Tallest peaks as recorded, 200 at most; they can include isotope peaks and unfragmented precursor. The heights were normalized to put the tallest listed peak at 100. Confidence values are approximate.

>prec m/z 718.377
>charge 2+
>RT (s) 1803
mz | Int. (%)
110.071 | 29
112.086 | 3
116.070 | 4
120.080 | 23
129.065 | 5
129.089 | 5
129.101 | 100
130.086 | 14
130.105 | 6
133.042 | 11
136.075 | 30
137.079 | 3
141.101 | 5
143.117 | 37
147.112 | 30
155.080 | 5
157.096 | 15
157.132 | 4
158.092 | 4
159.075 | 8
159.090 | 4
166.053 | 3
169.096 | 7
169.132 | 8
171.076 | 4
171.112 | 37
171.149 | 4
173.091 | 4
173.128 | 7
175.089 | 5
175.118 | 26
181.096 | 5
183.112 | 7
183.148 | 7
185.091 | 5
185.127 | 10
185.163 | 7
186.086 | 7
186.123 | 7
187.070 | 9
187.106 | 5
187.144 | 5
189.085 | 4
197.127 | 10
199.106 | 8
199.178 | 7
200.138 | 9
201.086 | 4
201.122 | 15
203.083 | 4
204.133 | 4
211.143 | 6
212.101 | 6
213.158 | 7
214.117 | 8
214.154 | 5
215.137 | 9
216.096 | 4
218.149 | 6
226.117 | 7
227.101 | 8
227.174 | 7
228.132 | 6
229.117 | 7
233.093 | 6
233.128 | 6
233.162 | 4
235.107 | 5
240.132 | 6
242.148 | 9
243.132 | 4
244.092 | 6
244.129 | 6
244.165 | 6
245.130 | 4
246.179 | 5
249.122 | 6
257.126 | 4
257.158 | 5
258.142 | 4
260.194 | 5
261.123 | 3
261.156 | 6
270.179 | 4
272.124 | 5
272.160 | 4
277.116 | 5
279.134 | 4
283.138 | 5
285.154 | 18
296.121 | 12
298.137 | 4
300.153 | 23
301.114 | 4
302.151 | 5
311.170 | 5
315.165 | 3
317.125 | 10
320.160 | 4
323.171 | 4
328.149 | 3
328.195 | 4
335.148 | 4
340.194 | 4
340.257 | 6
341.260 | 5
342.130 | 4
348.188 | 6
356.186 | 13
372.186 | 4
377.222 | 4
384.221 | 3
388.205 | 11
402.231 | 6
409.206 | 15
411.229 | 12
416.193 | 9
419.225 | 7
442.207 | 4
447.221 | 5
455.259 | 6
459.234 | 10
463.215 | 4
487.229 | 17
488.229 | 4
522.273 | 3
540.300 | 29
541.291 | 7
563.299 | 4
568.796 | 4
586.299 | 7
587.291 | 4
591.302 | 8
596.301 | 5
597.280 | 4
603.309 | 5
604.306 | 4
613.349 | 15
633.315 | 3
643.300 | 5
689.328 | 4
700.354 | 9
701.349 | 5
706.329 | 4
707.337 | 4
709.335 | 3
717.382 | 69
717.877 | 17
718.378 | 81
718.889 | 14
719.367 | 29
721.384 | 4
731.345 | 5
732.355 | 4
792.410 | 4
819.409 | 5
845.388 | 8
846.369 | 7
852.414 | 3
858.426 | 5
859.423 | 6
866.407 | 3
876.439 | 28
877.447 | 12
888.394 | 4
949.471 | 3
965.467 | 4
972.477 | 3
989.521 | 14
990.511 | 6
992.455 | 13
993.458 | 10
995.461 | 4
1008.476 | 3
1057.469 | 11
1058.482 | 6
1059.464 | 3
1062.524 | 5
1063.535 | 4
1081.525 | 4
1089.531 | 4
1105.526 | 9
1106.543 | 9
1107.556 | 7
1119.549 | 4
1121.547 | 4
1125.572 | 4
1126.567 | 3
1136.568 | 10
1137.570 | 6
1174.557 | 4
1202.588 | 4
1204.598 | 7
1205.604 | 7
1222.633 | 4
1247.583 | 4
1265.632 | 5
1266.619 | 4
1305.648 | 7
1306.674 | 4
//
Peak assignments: 120.08 (Imm-F) | 129.10 (y1-H2O) | 130.09 (y1-NH3) | 130.11 (y1-H2O 13C) | 143.12 (a2) | 147.11 (y1) | 171.11 (b2) | 272.16 (a3) | 300.15 (b3) | 348.19 (y3) | 419.23 (a4) | 447.22 (b4) | 463.22 (y4) | 568.80 (y10^2) | 591.30 (y5) | 633.32 (y11^2) | 706.33 (y6) | 707.34 (y6 13C) | 819.41 (y7) | 858.43 (y8-H2O) | 859.42 (y8-NH3) | 876.44 (y8) | 877.45 (y8 13C) | 989.52 (y9) | 1119.55 (y10-NH3) | 1202.59 (b11) | 1265.63 (y11)
Putative peptide: AVEFLGLDKDNSK
How sure: very high
Alternative assignments: none
PTMs: none
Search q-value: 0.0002
Stretches of unproven order: A1-V2

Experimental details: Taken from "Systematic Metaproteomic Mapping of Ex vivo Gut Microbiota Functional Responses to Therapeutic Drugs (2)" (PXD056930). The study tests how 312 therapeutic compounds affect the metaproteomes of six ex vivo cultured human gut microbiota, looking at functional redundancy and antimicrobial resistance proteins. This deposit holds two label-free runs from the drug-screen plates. The sample: organism: human gut metagenome; material: feces (ex vivo cultured gut microbiota). Enzyme used for proteolysis: trypsin. Run on Orbitrap Exploris 480, fragmented with HCD.